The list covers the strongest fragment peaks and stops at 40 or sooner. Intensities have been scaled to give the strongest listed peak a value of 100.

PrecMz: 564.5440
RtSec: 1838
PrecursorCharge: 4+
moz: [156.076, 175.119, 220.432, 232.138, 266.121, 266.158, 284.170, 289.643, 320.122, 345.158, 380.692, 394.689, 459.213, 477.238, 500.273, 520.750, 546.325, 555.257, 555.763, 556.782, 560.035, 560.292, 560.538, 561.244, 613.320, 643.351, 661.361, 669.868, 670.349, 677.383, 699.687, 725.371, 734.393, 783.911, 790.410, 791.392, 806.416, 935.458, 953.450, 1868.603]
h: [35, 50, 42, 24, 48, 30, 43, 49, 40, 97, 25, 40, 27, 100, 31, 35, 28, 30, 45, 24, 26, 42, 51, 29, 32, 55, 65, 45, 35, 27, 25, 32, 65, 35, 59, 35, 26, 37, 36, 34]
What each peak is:
  284.170 y2
  556.782 y9++
  613.320 y10++
  669.868 y11++
  734.393 y12++
  783.911 y13++
  699.687 y17+++
  561.244 b5
  345.158 b6++
  394.689 b7++
  459.213 b8++
  266.158 y2-H2O
  661.361 y11-NH3++
  725.371 y12-H2O++
  560.035 parent-H2O++++
  560.292 parent-NH3++++
  560.538 parent-NH3++++ isotope
Candidate: GTHQHQVELIERDEVSLHK, probability 90%
Modified residues: none
Calculated mass: 2254.1454 Da
Precursor mass error: +0.6 ppm
Intensity explained: 43%
Backbone bonds with an ion: 8 of 18
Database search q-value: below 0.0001
Source protein: E3 ubiquitin-protein ligase BRE1A (RNF20, Q5VTR2)
Location: 414-432
Taxon: Homo sapiens
Measured neutral mass: 2254.147 Da
Residues the ladder does not order: G1-T2, H3-H5, E11-L17, H18-K19

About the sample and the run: Sample species: Homo sapiens. Conditions of this sample: strain: HEK293; material: cell lysate; extract: GFP-Trap affinity pull-down. The peptides result from digestion with trypsin. Instrument = Q Exactive HF-X; fragmentation = HCD.